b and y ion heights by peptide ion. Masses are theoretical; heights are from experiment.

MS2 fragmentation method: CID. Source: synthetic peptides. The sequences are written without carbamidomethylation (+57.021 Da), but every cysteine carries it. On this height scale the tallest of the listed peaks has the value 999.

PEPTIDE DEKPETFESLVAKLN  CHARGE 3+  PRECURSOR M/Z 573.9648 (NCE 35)
187.090	16	b3^2
223.142	1	y4^2
245.077	32	b2
246.145	46	y2
272.676	5	y5^2
300.137	14	b5^2
329.218	30	y6^2
373.172	117	b3
374.240	178	y3
424.195	14	b7^2
437.256	33	y8^2
445.277	365	y4
470.225	4	b4
488.717	124	b8^2
510.790	23	y9^2
532.233	98	b9^2
544.345	764	y5
561.314	31	y10^2
588.775	443	b10^2
599.267	21	b5
625.835	8	y11^2
638.309	252	b11^2
657.429	73	y6
673.827	410	b12^2
674.361	410	y12^2
700.315	38	b6
737.875	659	b13^2
738.409	659	y13^2
744.461	91	y7
794.417	999	b14^2
847.383	47	b7
873.504	6	y8
976.426	55	b8
1020.572	1	y9
1063.458	45	b9
1176.542	20	b10
1275.610	4	b11
1346.647	16	b12
1347.715	6	y12

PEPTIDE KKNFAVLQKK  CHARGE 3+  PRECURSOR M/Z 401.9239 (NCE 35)
129.102	259	b2^2
138.108	3	y2^2
147.113	137	y1
186.124	17	b3^2
202.137	12	y3^2
257.197	107	b2
258.679	233	y4^2
259.658	23	b4^2
275.208	73	y2
295.176	187	b5^2
308.213	269	y5^2
343.732	125	y6^2
344.711	437	b6^2
371.240	63	b3
401.253	1	b7^2
403.266	26	y3
417.266	33	y7^2
465.282	112	b8^2
474.287	241	y8^2
516.350	999	y4
518.309	133	b4
529.329	396	b9^2
538.335	870	y9^2
589.346	138	b5
615.419	613	y5
686.456	53	y6
688.414	78	b6
801.498	25	b7
833.524	9	y7
929.557	40	b8
947.567	22	y8

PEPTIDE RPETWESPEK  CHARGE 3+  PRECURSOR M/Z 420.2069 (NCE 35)
138.581	4	y2^2
147.113	48	y1
187.108	120	y3^2
192.106	13	b3^2
230.624	55	y4^2
242.629	59	b4^2
254.161	271	b2
276.155	41	y2
295.145	360	y5^2
335.669	924	b5^2
373.208	207	y3
383.204	127	b3
388.185	450	y6^2
400.190	999	b6^2
438.709	53	y7^2
443.706	147	b7^2
460.240	651	y4
484.251	301	b4
492.233	179	b8^2
503.230	135	y8^2
551.756	44	y9^2
556.754	174	b9^2
589.283	903	y5
670.331	146	b5
775.362	72	y6
799.373	24	b6
876.410	3	y7
886.405	5	b7

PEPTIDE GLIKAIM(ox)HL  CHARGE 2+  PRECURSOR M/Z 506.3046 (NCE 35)
171.113	43	b2
242.168	80	b5^2
265.144	1	y4^2
269.161	293	y2
284.197	85	b3
364.710	201	y6^2
372.228	16	b7^2
412.292	84	b4
416.196	143	y3
421.252	392	y7^2
440.757	999	b8^2
477.794	43	y8^2
483.329	412	b5
529.280	145	y4
596.413	128	b6
600.317	504	y5
728.412	352	y6
743.448	428	b7
841.496	84	y7
880.507	86	b8

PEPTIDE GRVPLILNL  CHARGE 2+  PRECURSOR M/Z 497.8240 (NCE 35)
205.629	1	b4^2
214.130	23	b2
246.145	341	y2
313.198	112	b3
318.713	6	b6^2
359.229	398	y3
375.255	184	b7^2
410.251	55	b4
432.277	999	b8^2
469.313	8	y8^2
472.313	89	y4
523.335	112	b5
585.397	3	y5
636.419	622	b6
682.450	109	y6
749.503	752	b7
781.518	20	y7
863.546	97	b8

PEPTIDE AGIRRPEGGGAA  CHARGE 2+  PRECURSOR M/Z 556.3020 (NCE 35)
218.114	8	y3
242.150	4	b3
275.135	34	y4
326.206	63	b6^2
332.156	28	y5
357.680	5	y8^2
390.727	323	b7^2
398.251	104	b4
435.731	15	y9^2
447.749	78	b9^2
461.199	18	y6
476.260	168	b10^2
492.273	98	y10^2
511.778	244	b11^2
520.783	999	y11^2
714.353	42	y8
837.469	18	b8
951.512	18	b10
1040.560	9	y11

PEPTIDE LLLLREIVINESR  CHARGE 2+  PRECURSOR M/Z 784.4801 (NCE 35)
227.175	33	b2
262.151	402	y2
340.259	69	b3
359.198	6	y6^2
391.194	29	y3
426.289	11	b7^2
453.344	26	b4
480.261	6	y8^2
505.237	120	y4
558.312	47	y9^2
589.387	9	b10^2
609.445	150	b5
614.854	67	y10^2
618.321	177	y5
653.908	47	b11^2
671.396	56	y11^2
697.424	10	b12^2
717.389	214	y6
727.938	35	y12^2
738.487	143	b6
830.473	250	y7
851.571	156	b7
950.640	330	b8
959.516	451	y8
1063.724	333	b9
1115.617	15	y9
1177.767	179	b10
1228.701	9	y10
1306.809	999	b11
1341.785	4	y11
1393.841	156	b12